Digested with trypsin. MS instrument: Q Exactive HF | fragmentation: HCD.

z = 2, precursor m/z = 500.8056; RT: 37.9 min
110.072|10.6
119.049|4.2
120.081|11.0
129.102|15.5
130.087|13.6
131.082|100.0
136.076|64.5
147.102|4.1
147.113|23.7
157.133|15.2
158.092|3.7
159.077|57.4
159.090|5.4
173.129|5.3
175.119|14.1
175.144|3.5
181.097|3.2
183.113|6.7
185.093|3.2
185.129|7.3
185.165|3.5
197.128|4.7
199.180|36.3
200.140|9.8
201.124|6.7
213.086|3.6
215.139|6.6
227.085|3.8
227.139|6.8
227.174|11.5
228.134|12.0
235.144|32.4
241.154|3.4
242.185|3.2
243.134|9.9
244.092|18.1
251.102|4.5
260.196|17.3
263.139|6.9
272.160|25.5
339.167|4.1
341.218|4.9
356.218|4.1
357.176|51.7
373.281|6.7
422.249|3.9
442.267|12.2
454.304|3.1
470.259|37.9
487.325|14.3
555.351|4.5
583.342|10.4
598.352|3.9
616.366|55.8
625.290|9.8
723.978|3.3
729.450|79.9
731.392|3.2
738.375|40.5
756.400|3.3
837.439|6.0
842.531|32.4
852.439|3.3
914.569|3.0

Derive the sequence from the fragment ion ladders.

The precursor ion at m/z 500.8056 carries charge 2+, so its neutral mass is 999.597 Da.

Reading from the C-terminal end, the y series starts at water plus a proton (19.018):
y1 147.113: +128.095 = K
y2 260.196: +113.083 = L/I
y3 373.281: +113.085 = L/I
y4 487.325: +114.044 = N
y5 616.366: +129.041 = E
y6 729.450: +113.084 = L/I
y7 842.531: +113.081 = L/I
Between the last y ion and the whole peptide (MH+): 158.07 = perhaps A + S, or G + T (order unknown)

From the N-terminus, the b series, with one proton (1.007) as its origin:
b2 159.077: +158.070 = perhaps A + S, or G + T (order unknown)
b3 272.160: +113.083 = L/I

Together the steps give [158.070]LLENLLK, with each open stretch written as its mass. I and L are not distinguished.

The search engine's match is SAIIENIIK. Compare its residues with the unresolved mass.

SA accounts for the 158.070 gap (calc. 158.069).
Total: 999.596 Da calculated, 999.597 Da from the precursor.

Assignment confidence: near certain, 99%
What each peak is:
131.082 a2
729.450 y6
159.077 b2
616.366 y5
357.176 IEN internal
470.259 IIEN internal
199.180 II-28 internal
842.531 y7
272.160 b3
147.113 y1
244.092 EN internal
260.196 y2
129.102 y1-18
157.133 AI-28 internal
487.325 y4
130.087 y1-17
228.134 NI internal
227.174 II internal
243.134 IE internal
200.140 NI-28 internal
185.129 AI internal
373.281 y3
215.139 IE-28 internal
341.218 NII internal
339.167 IEN-18 internal
356.218 y6-18^2+
598.352 y5-18
242.185 y2-18